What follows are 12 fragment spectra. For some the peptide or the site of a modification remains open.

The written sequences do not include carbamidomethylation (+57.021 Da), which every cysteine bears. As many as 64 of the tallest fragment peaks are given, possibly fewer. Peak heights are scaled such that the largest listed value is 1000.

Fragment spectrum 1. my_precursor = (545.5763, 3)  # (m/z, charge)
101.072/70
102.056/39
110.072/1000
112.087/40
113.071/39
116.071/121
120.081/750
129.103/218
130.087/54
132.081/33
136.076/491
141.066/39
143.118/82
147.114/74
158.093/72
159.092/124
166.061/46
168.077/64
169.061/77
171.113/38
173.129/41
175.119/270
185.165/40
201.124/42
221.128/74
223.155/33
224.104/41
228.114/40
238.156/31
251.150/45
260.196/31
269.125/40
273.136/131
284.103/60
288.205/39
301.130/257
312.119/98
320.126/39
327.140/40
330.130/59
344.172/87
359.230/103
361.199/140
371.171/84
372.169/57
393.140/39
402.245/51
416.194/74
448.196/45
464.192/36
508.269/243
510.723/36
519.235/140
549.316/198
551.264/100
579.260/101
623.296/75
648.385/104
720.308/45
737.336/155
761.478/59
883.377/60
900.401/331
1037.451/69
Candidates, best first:
  QGTFYHYNDFWR selected as M+1 (99%)
Molecular formula: C78H96N20O20; Bond coverage: 7 of 11; Source protein: Kelch repeat-containing protein (NCU09227, Q7S395); Organism: Neurospora crassa; Neutral mass: 1633.707 Da (M+1 peak)
Identified fragments: 110.072 H immonium, 120.081 F immonium, 136.076 Y immonium, 900.401 y6, 175.119 y1, 301.130 internal YH, 508.269 y3, 737.336 y5, 519.235 y7++, 361.199 y2, 273.136 internal YH-CO, 159.092 W immonium, 579.260 b5-H2O, 344.172 y2-NH3, 169.061 b2-NH3, 623.296 y4, 416.194 b4-H2O, 158.093 a2, 101.072 a1, 1037.451 y7, 168.077 b2-H2O, 883.377 y6-NH3, 448.196 internal FYH, 720.308 y5-NH3, 269.125 b3-H2O, 112.087 R-NH3 immonium, 393.140 internal YND, 510.723 y7-NH3++, 464.192 internal YHY

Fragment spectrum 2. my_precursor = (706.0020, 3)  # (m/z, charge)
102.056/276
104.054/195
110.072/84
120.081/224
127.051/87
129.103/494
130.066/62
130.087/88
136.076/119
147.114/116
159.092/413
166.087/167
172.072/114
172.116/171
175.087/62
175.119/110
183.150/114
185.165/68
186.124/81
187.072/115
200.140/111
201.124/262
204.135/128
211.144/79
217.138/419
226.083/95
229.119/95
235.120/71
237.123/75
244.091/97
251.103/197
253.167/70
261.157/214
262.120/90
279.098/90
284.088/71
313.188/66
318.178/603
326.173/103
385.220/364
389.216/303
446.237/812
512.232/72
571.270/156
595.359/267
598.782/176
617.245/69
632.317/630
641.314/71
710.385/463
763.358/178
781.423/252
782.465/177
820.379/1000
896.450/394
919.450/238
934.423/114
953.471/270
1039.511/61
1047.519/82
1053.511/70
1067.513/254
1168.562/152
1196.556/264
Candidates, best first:
  DLRPLDADGNEVGMWGAGGGK selected as M+1 (99%)
Molecular formula: C89H139N27O31S; Bond coverage: 18 of 20; Source protein: Casein kinase substrate phosphoprotein PP28 domain-containing protein (NCU06101, Q7S5I6); Organism: Neurospora crassa; Neutral mass: 2114.984 Da (M+1 peak)
Identified fragments: 820.379 y9, 446.237 y6, 632.317 y7, 318.178 y4, 129.103 y1-H2O, 710.385 b6, 159.092 W immonium, 896.450 b8, 385.220 b3, 389.216 y5, 102.056 E immonium, 953.471 b9, 595.359 b5, 1196.556 b11, 201.124 a2, 1067.513 b10, 781.423 b7, 919.450 y10, 261.157 y3, 104.054 M immonium, 763.358 y8, 598.782 b11++, 1168.562 a11, 204.135 y2, 147.114 y1, 187.072 internal DA, 183.150 internal PL-CO, 172.072 internal GN, 326.173 internal PLD, 229.119 b2, 130.087 y1-NH3, 186.124 y2-H2O, 211.144 internal PL

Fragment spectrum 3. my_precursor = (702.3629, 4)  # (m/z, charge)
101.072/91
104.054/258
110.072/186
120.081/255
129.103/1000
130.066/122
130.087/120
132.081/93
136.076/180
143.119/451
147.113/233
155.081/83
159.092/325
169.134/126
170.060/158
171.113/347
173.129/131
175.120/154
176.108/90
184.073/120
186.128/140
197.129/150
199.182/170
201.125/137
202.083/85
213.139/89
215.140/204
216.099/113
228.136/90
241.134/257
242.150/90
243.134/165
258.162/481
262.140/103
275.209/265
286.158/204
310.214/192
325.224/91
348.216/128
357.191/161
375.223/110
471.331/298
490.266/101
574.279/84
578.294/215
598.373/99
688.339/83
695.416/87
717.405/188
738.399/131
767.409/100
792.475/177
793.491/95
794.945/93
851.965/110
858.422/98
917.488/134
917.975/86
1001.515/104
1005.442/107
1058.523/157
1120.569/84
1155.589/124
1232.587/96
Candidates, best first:
  WVAVGSN[Deamidated]SGIMNIYDRNDLVEPVKK selected as M+1 (45%)
  WVAVGSNSGIMNIYDRNDLVEPVKK selected as M+2 (40%)
The extra dalton could be deamidation or an isotope peak.
Source protein: Small nucleolar ribonucleoprotein complex subunit (NCU03018, Q7SGZ8); Organism: Neurospora crassa; Neutral mass: 2805.422 Da (M+1 peak)
Identified fragments, assuming the first: 129.103 y1-H2O, 258.162 a2, 159.092 W immonium, 471.331 y4, 275.209 y2, 104.054 M immonium, 147.113 y1, 286.158 b2, 136.076 Y immonium, 357.191 b3, 917.488 y15++, 738.399 y12++, 130.087 y1-NH3, 851.965 y14++, 794.945 y13++, 325.224 internal PVK, 228.136 internal AVG

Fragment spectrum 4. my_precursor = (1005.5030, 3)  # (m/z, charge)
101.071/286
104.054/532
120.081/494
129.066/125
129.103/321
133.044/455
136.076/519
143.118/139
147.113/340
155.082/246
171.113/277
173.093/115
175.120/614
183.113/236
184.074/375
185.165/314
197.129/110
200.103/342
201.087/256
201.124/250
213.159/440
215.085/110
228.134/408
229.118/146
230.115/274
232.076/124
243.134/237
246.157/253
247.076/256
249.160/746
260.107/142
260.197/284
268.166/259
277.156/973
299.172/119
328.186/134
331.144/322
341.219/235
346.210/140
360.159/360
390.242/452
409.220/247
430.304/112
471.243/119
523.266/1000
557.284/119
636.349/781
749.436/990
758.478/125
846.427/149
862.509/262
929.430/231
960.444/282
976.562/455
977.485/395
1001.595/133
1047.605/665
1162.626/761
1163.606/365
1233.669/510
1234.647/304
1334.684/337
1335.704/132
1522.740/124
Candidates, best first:
  LYILNDNMICAVAGMTADANILINYAR selected as M+1 (99%)
Molecular formula: C131H213N35O40S3; Bond coverage: 15 of 26; Source protein: Proteasome subunit alpha type (pca-3, Q7S2D6); Organism: Neurospora crassa; Neutral mass: 3013.487 Da (M+1 peak)
Identified fragments: 523.266 y4, 749.436 y6, 277.156 b2, 636.349 y5, 1162.626 y10, 249.160 a2, 1047.605 y9, 175.120 y1, 104.054 M immonium, 136.076 Y immonium, 1233.669 y11, 133.044 C(cam) immonium, 976.562 y8, 390.242 b3, 228.134 internal LN, 977.485 b8, 331.144 internal CAV, 101.071 internal AG-CO, 960.444 b8-NH3, 171.113 internal AV, 862.509 y7, 246.157 y2, 409.220 y3, 155.082 internal TA-H2O, 341.219 internal ILN, 846.427 b7, 260.107 internal AGM, 143.118 internal AV-CO, 129.066 internal AG, 232.076 internal CA, 299.172 internal ANI, 173.093 internal TA

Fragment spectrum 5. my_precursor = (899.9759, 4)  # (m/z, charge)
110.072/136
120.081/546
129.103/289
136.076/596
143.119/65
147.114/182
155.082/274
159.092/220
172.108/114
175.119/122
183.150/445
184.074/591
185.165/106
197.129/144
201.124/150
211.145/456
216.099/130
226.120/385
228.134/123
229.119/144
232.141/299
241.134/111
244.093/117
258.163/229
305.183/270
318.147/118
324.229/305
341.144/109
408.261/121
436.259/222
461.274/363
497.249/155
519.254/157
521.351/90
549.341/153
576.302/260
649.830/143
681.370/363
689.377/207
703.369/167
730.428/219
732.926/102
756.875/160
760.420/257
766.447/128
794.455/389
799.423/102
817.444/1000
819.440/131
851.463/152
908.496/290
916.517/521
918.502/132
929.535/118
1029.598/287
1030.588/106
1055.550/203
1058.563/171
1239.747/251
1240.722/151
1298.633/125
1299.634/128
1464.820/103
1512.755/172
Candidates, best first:
  RPGADAIIGGFGGEVDLSQAGYPGAPIIVGAIDGVGTK selected as M+1 (95%)
Molecular formula: C160H255N43O51; Bond coverage: 19 of 37; Source protein: Phosphoribosylformylglycinamidine cyclo-ligase (NCU00177, Q7RXB0); Organism: Neurospora crassa; Neutral mass: 3595.874 Da (M+1 peak)
Identified fragments: 817.444 y9, 136.076 Y immonium, 120.081 F immonium, 916.517 y10, 211.145 internal PI, 183.150 internal PI-CO, 794.455 b8, 226.120 internal PGA, 681.370 b7, 461.274 y5, 324.229 internal PII, 908.496 b10, 129.103 y1-H2O, 1029.598 y11, 155.082 internal PG, 305.183 y3, 576.302 y6, 760.420 y8, 1239.747 y13, 436.259 internal PGAPI, 689.377 y7, 1055.550 b11, 147.114 y1, 1512.755 b16, 756.875 b16++, 497.249 b5, 549.341 internal PGAPII, 851.463 b9, 201.124 internal LS, 229.119 internal EV, 649.830 b14++, 216.099 internal SQ, 1299.634 b14 iso1, 1298.633 b14, 228.134 internal IGG, 318.147 internal GYP, 244.093 internal GAD, 341.144 internal PGAD, 732.926 y16++, 799.423 y9-H2O

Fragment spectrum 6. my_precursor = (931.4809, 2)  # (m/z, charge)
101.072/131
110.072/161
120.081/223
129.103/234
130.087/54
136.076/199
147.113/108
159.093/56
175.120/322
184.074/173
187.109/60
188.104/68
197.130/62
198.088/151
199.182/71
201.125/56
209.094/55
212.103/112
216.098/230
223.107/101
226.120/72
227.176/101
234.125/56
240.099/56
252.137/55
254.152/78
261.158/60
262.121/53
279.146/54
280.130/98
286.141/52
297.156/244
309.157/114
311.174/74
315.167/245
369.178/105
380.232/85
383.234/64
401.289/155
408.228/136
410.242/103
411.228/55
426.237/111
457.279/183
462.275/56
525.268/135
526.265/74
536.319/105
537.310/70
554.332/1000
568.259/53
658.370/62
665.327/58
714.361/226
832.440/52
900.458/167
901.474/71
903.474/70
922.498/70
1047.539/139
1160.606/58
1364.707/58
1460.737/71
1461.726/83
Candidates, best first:
  QSVLDGTLFSVCPPNVK selected as M+1 (99%)
Molecular formula: C82H133N21O26S; Bond coverage: 9 of 16; Source protein: Prolyl 4-hydroxylase (NCU03445, Q1K5A8); Organism: Neurospora crassa; Neutral mass: 1860.947 Da (M+1 peak)
Identified fragments: 554.332 y5, 315.167 b3, 297.156 b3-H2O, 129.103 y1-H2O, 216.098 b2, 714.361 y6, 120.081 F immonium, 457.279 y4, 900.458 y8, 198.088 b2-H2O, 1047.539 y9, 408.228 internal PPNV, 525.268 b5-H2O, 101.072 a1, 309.157 internal PPN, 212.103 internal PN, 147.113 y1, 410.242 b4-H2O, 311.174 internal PNV, 537.310 y5-NH3, 188.104 a2, 187.109 internal SV, 261.158 internal LF, 1160.606 y10, 411.228 b4-NH3, 130.087 y1-NH3, 286.141 internal LDG

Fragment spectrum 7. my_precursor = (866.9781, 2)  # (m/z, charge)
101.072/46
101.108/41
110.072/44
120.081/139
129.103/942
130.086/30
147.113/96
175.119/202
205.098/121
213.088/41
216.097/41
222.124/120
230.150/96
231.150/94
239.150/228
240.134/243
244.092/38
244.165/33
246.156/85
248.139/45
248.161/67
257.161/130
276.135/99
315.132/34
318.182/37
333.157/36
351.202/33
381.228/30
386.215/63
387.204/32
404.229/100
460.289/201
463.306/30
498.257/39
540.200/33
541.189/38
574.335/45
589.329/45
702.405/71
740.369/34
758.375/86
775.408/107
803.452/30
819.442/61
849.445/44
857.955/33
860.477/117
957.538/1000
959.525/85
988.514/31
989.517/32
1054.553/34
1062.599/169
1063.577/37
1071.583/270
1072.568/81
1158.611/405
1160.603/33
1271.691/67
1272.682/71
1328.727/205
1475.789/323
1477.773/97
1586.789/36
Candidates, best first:
  KQFGLSNPGTIETIAR selected as M+1 (99%)
Molecular formula: C76H126N22O24; Bond coverage: 13 of 15; Source protein: Mitochondrial import receptor subunit tom40 (tom40, P24391); Organism: Neurospora crassa; Neutral mass: 1731.942 Da (M+1 peak)
Identified fragments: 957.538 y9, 1158.611 y11, 1475.789 y14, 1071.583 y10, 240.134 b2-NH3, 239.150 b2-H2O, 1328.727 y13, 175.119 y1, 460.289 y4, 120.081 F immonium, 257.161 b2, 205.098 internal FG, 860.477 y8, 775.408 b7, 404.229 b3, 276.135 internal QF, 758.375 b7-NH3, 246.156 y2, 702.405 y6, 1271.691 y12, 386.215 b3-H2O, 101.072 Q immonium, 248.139 internal QF-CO, 574.335 b5, 589.329 y5, 101.108 a1, 498.257 internal PGTIE, 318.182 internal FGL, 333.157 internal QFG, 1054.553 y10-NH3, 857.955 parent-NH3++, 387.204 b3-NH3, 803.452 y7

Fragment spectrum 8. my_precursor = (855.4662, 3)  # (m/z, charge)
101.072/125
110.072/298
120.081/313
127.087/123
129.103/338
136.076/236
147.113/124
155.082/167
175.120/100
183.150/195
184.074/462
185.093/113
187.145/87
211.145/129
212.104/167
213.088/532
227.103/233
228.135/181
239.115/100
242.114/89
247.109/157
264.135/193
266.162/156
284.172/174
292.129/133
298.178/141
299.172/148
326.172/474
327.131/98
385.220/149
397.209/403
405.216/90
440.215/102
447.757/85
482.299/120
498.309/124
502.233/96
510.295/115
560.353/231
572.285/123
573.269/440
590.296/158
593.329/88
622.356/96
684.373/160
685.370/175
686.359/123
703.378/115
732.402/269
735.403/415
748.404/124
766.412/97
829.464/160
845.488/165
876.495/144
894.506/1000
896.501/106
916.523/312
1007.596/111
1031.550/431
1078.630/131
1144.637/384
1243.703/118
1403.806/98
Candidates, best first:
  QYINAIQTLN[Deamidated]PDIAIPLADLTHK selected as M+1 (60%)
  QYINAIQTLNPDIAIPLADLTHK selected as M+2 (15%)
  QYINAIQ[Deamidated]TLNPDIAIPLADLTHK selected as M+1 (15%)
The extra dalton could be deamidation or an isotope peak.
Source protein: Queuine tRNA-ribosyltransferase accessory subunit 2 (NCU04654, Q1K6G1); Organism: Neurospora crassa; Neutral mass: 2563.377 Da (M+1 peak)
Identified fragments, assuming the first: 894.506 y8, 326.172 internal LN[Deamidated]P, 573.269 b5-NH3, 397.209 internal PDIA, 129.103 y1-H2O, 110.072 H immonium, 136.076 Y immonium, 264.135 a2, 685.370 b6-H2O, 284.172 y2, 684.373 y6, 590.296 b5, 266.162 y2-H2O, 385.220 y3, 299.172 internal INA, 876.495 y8-H2O, 292.129 b2, 1078.630 y10, 101.072 a1, 147.113 y1, 498.309 y4, 686.359 b6-NH3, 572.285 b5-H2O, 510.295 internal PDIAI, 703.378 b6, 1007.596 y9, 1403.806 y13, 502.233 b4-NH3, 405.216 b3, 447.757 y8++

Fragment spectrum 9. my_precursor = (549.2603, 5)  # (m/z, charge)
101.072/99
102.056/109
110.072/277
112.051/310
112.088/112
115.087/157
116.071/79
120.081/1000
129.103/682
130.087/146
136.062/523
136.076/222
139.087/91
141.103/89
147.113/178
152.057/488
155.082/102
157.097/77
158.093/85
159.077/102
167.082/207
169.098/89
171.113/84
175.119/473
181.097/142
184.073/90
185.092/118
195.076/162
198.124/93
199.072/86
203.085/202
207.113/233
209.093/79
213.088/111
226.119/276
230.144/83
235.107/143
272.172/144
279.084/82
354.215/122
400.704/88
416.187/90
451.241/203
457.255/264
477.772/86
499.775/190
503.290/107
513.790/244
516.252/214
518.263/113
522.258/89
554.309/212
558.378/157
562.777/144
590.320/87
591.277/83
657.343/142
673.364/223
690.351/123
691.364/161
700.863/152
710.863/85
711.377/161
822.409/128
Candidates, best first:
  ASSPSS[Phospho]PPAGGSTGVSSARPSSPPPPGGAR selected as M+2 (15%)
  ASS[Phospho]PSSPPAGGSTGVSSARPSSPPPPGGAR selected as M+2 (15%)
  ASSPS[Phospho]SPPAGGSTGVSSARPSSPPPPGGAR selected as M+2 (5%)
Too few site-determining ions to place the modification firmly.
Neutral mass: 2741.265 Da (M+2 peak)
Identified fragments, assuming the first: 175.119 y1, 457.255 y5, 554.309 y6, 112.088 R-NH3 immonium, 159.077 b2, 710.863 y15++, 158.093 y1-NH3

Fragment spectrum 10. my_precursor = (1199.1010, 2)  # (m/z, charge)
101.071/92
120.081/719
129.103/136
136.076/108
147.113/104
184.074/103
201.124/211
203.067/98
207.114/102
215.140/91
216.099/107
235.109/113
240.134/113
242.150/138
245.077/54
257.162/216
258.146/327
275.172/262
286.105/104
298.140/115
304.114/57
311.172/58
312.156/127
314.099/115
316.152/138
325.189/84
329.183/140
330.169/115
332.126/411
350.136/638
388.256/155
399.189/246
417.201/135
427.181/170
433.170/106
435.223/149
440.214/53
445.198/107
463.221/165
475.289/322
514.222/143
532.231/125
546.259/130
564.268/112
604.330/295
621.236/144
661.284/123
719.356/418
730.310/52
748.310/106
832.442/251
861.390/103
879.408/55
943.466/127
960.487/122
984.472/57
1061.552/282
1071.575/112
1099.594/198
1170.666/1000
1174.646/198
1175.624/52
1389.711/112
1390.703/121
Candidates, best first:
  FSDLTDSLQSQLTQIDESIQK selected as M+1 (95%)
Molecular formula: C102H166N26O40; Bond coverage: 16 of 20; Source protein: Nucleoporin NUP49/NSP49 (NCU07655, Q7SAX7); Organism: Neurospora crassa; Neutral mass: 2396.187 Da (M+1 peak)
Identified fragments: 120.081 F immonium, 350.136 b3, 719.356 y6, 332.126 b3-H2O, 258.146 y2-NH3, 475.289 y4, 604.330 y5, 1061.552 y9, 275.172 y2, 832.442 y7, 257.162 y2-H2O, 201.124 internal SL, 1174.646 y10, 463.221 b4, 388.256 y3, 435.223 a4, 329.183 internal SLQ, 242.150 internal LQ, 316.152 internal SDL, 129.103 y1-H2O, 417.201 internal SDLT, 546.259 b5-H2O, 312.156 internal DLT-H2O, 943.466 y8-NH3, 661.284 b6-H2O, 960.487 y8, 1390.703 y12 iso1, 298.140 internal SDL-H2O, 330.169 internal DLT, 235.109 b2, 564.268 b5, 1389.711 y12, 216.099 internal QS, 748.310 b7-H2O, 286.105 internal TDS-H2O, 147.113 y1, 861.390 b8-H2O, 207.114 a2, 203.067 internal SD, 101.071 Q immonium, 215.140 internal LT, 311.172 internal SLQ-H2O, 304.114 internal TDS, 879.408 b8, 245.077 internal DE

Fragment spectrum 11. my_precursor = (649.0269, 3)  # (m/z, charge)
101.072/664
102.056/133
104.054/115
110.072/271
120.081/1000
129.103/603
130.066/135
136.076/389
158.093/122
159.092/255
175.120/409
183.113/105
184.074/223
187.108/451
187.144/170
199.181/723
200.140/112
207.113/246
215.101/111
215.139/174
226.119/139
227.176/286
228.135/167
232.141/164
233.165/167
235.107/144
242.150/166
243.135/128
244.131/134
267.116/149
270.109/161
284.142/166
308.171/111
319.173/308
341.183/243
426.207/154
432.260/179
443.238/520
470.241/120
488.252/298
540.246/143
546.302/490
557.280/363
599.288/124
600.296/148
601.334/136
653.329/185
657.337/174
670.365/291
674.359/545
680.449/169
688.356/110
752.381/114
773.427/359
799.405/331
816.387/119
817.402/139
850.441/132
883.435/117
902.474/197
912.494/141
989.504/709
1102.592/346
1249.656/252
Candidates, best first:
  ILQPDKFISEVQNLGSR selected as M+1 (98%)
Molecular formula: C86H142N24O27; Bond coverage: 11 of 16; Source protein: Protein sey1 (sey1, Q9P5X6); Organism: Neurospora crassa; Neutral mass: 1944.059 Da (M+1 peak)
Identified fragments: 120.081 F immonium, 199.181 a2, 989.504 y9, 101.072 Q immonium, 674.359 y6, 546.302 y5, 175.120 y1, 773.427 y7, 1102.592 y10, 319.173 y3, 488.252 internal PDKF, 227.176 b2, 1249.656 y11, 341.183 internal PDK, 902.474 y8, 432.260 y4, 657.337 y6-NH3, 601.334 internal PDKFI, 102.056 E immonium, 850.441 y15-H2O++, 158.093 y1-NH3

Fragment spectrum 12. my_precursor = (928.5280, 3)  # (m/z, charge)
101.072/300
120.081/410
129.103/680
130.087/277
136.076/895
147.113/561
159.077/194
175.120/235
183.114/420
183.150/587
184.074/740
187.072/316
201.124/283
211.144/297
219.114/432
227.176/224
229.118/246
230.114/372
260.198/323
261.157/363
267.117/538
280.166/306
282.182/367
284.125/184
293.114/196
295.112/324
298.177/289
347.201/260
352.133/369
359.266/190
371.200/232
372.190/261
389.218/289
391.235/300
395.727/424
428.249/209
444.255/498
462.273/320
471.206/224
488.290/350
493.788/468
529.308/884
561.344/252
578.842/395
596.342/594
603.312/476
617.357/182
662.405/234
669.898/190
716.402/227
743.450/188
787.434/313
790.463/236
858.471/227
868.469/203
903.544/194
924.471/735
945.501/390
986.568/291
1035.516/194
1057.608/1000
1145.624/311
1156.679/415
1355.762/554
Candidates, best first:
  KLDAPAPPPVAVVTAPISLSAAIDVQNK selected as M+1 (99%)
Molecular formula: C126H212N32O38; Bond coverage: 19 of 27; Source protein: Pyruvate dehydrogenase X component (NCU00050, Q7RWS2); Organism: Neurospora crassa; Neutral mass: 2782.562 Da (M+1 peak)
Identified fragments: 1057.608 b11, 529.308 b11++, 129.103 y1-H2O, 596.342 b6, 183.150 internal PI-CO, 147.113 y1, 1355.762 y13, 444.255 b9++, 603.312 y5, 493.788 b10++, 395.727 b8++, 183.114 internal VT-H2O, 1156.679 b12, 578.842 b12++, 945.501 y9, 230.114 internal SAA, 282.182 internal API, 261.157 y2, 488.290 y4, 462.273 internal PPPVA, 187.072 internal DA, 787.434 y7, 1145.624 y11, 280.166 internal PIS-H2O, 391.235 internal PPPV, 101.072 Q immonium, 211.144 internal PI, 986.568 b10, 298.177 internal PIS, 389.218 y3, 201.124 internal VT, 130.087 y1-NH3, 372.190 y3-NH3, 347.201 b7++, 561.344 internal PPPVAV, 229.118 internal LD, 716.402 y6, 858.471 y8, 428.249 b4, 159.077 internal SA, 669.898 b14-H2O++, 284.125 internal DAP

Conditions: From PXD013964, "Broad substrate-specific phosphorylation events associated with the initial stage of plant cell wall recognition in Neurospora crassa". In terms of species, the sample is from Neurospora crassa. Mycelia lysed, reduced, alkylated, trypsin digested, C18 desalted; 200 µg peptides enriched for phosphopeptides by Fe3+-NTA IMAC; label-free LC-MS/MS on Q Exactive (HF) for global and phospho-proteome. Digestion protease: trypsin.